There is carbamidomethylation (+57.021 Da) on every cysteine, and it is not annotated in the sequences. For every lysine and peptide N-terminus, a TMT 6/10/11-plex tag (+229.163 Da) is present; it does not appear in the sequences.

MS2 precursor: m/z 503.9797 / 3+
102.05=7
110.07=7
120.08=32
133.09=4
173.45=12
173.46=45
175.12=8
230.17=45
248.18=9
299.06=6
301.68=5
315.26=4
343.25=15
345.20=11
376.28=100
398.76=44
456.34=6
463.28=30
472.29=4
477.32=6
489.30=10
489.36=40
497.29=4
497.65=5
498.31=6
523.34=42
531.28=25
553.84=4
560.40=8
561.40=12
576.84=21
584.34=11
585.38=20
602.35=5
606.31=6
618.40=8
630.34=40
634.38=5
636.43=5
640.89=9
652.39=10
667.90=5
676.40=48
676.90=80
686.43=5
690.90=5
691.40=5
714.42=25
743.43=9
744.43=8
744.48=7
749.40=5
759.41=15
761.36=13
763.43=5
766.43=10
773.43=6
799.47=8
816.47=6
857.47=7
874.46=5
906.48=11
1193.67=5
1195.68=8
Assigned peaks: no ion series assigned
ID: none found
Measured neutral mass: 1508.917 Da

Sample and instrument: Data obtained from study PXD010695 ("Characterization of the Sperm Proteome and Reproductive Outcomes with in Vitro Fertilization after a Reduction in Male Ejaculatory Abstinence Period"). Taxon: Homo sapiens. Sample details: material: sperm from semen; clinical group: normal. The peptides result from digestion with trypsin. Instrument used: Orbitrap Fusion. Fragmentation used: HCD.